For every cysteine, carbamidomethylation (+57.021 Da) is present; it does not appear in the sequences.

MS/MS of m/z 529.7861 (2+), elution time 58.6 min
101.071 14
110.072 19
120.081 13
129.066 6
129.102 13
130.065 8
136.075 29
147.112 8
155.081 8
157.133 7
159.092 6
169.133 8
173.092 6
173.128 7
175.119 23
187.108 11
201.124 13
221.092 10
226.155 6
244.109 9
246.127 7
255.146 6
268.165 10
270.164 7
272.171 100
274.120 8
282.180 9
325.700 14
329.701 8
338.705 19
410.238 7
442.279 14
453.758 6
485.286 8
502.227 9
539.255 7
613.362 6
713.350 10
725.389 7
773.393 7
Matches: {"ATLCILDPR": "high, 99%"}
Theoretical neutral mass: 1057.5590 Da | Cleavages seen: 5 of 8 | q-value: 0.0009 | Order taken from the database: A1-T2, I5-D7
Peak annotations:
y_1 175.12
y_2 272.17
y_5 613.36
y_6 773.39
b_2 173.09
y_2-NH3 255.15
b_2-H2O 155.08
b_3-H2O 268.17

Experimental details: The peptides come from proteins digested with trypsin. Setup: Q Exactive HF, HCD.